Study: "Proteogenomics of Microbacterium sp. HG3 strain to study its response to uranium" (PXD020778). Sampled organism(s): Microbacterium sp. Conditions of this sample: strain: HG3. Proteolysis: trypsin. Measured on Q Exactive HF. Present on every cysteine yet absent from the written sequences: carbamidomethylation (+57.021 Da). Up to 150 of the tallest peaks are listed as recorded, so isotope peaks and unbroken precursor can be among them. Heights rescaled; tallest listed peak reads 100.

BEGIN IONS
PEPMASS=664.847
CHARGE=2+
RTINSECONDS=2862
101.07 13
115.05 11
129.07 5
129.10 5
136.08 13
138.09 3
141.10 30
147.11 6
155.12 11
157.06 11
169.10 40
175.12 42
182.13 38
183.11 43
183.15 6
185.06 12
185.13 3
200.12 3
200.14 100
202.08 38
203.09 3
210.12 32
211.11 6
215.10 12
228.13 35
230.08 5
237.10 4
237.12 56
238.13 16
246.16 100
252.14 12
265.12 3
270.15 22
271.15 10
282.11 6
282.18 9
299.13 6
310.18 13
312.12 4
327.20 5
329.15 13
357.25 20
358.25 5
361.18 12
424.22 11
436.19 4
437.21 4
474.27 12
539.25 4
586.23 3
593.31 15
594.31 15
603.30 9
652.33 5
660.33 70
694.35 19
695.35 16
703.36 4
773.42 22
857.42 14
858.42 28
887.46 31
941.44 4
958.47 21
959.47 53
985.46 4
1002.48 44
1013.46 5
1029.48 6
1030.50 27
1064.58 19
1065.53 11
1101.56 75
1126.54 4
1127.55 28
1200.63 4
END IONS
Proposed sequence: QVVDNLGEIDAR (prob. 99%)
Calculated mass: 1327.6732 Da | Explained intensity: 48% | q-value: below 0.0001 | Neutral mass: 1327.679 Da | Residues whose order the peaks leave open: none
Peak labels:
y1 +R	175.12
y2 +A	246.16
y3 +D	361.18
y4 +I	474.27
y5 +E	603.30
y6 +G	660.33
y7 +L	773.42
y8 +N	887.46
y9 +D	1002.48
y10 +V	1101.56
y11 +V	1200.63
b2 +QV	228.13
b3 +V	327.20
y9-NH3	985.46
b2-H2O	210.12
b2-NH3	211.11
b3-NH3	310.18
b4-H2O	424.22
b5-NH3	539.25
b6-NH3	652.33
b10-H2O	1065.53
a1	101.07
a2	200.14
int VD	215.10
int DN	230.08
int VDN	329.15
Likely interfering peptide: SNPATYTGVFDR, charge 2, m/z 664.32; its peaks: b2 202.08, b3 299.13, y3 437.21, y5 593.31, y6 694.35, y7 857.42, y8 958.47